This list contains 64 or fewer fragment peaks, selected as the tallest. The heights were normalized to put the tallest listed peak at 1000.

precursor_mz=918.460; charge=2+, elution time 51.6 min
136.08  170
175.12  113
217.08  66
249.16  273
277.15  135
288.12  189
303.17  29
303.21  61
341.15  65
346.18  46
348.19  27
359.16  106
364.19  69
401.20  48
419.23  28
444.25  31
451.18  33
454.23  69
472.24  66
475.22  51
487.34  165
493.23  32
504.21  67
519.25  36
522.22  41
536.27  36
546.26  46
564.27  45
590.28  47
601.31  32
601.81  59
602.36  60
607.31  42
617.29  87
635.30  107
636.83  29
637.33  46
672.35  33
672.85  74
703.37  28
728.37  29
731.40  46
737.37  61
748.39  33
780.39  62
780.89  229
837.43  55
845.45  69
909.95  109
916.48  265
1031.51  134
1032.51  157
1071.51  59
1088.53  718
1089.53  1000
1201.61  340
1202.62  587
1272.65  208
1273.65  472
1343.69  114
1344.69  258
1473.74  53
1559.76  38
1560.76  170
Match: YLSEAALGDANEDAIKR (99%)
Mods: none; Theoretical neutral mass: 1834.9061 Da; Intensity explained: 55%; Bonds covered: 13 of 16; Neutral mass: 1834.905 Da
Peak annotations: Imm-Y 136.08; y1 175.12; internal-SE 217.08; a2 249.16; b2 277.15; internal-SEA 288.12; y2 303.21; b3-H2O 346.18; internal-SEAA 359.16; b3 364.19; internal-LSEA 401.20; b4-H2O 475.22; y4 487.34; b4 493.23; a5 536.27; b5-H2O 546.26; b5 564.27; y11++ 601.31; y5 602.36; a6 607.31; b6-H2O 617.29; b6 635.30; y12++ 636.83; y12++ isotope 637.33; y13++ 672.35; b7 748.39; y15++ 780.39; y7 845.45; precursor-NH3++ 909.95; y8 916.48; y9 1031.51; y9 isotope 1032.51; y10-NH3 1071.51; y10 1088.53; y11 1201.61; y12 1272.65; y13 1343.69; y15 1559.76

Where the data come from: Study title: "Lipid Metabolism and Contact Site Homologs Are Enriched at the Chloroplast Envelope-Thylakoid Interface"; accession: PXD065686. The sample was prepared from Lathyrus oleraceus. Conditions of this sample: material: chloroplast membrane fraction; extract: sucrose gradient membrane fraction, in-gel tryptic digest. The peptides result from digestion with trypsin. What were the spectra measured on? Orbitrap Eclipse.